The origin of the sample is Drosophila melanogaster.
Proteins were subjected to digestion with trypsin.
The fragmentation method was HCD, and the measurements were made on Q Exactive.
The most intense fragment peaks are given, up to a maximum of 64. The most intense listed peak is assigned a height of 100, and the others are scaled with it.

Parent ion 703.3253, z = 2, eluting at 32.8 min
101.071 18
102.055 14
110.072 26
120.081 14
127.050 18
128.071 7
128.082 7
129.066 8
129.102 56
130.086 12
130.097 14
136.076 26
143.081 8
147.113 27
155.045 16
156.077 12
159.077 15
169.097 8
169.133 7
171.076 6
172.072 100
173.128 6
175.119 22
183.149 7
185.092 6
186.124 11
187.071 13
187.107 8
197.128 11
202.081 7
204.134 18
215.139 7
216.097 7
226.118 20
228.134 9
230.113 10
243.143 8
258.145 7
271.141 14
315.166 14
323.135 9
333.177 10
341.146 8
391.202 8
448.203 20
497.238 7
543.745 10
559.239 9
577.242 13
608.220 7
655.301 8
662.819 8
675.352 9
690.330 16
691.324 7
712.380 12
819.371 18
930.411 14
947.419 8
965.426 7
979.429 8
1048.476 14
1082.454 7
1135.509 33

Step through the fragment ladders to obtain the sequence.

Precursor: m/z 703.3253; charge: 2+; neutral mass: 1404.636 Da.

y series (read from the C-terminus; start 19.018, water plus a proton):
y1 147.113: +128.095 = K
y2 204.134: +57.021 = G
y3 333.177: +129.043 = E
y4 448.203: +115.026 = D
y5 577.242: +129.039 = E
y6 690.330: +113.088 = L/I
y7 819.371: +129.041 = E
y9 1048.476: +229.105 = a gap that may be Q + T (this step gives no order)
y10 1135.509: +87.033 = S
Difference between MH+ and the last y ion: 270.13 = a gap that may be N + R (this step gives no order)

b fragments, read from the N-terminus, starting with one proton (1.007):
b2 172.072: +171.065 = a gap that may be G + N (this step gives no order)
b3 271.141: +99.069 = V

These steps get as far as (171.065 Da)VS(229.105 Da)ELEDEGK, leaving the gaps open. Any L could be I.

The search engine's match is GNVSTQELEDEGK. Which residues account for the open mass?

171.065 Da is GN, whose residues add up to 171.064.
229.105 Da is TQ, whose residues add up to 229.106.
Peptide mass: 1404.637 Da (calculated).

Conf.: 99%
Identified fragments: y1 +K at 147.113 | y2 +G at 204.134 | y3 +E at 333.177 | y4 +D at 448.203 | y5 +E at 577.242 | y6 +L at 690.330 | y7 +E at 819.371 | y9 +TQ at 1048.476 | y10 +S at 1135.509 | b2 +GN at 172.072 | b3 +V at 271.141 | y1-H2O at 129.102 | y1-NH3 at 130.086 | y2-H2O at 186.124 | y2-NH3 at 187.107 | y3-H2O at 315.166 | y5-H2O at 559.239 | y8-NH3 at 930.411 | b2-NH3 at 155.045 | b4-NH3 at 341.146 | a3 at 243.143 | internal EG-CO at 159.077 | internal EG at 187.071 | internal TQ at 230.113 | imm(Q) at 101.071 | imm(E) at 102.055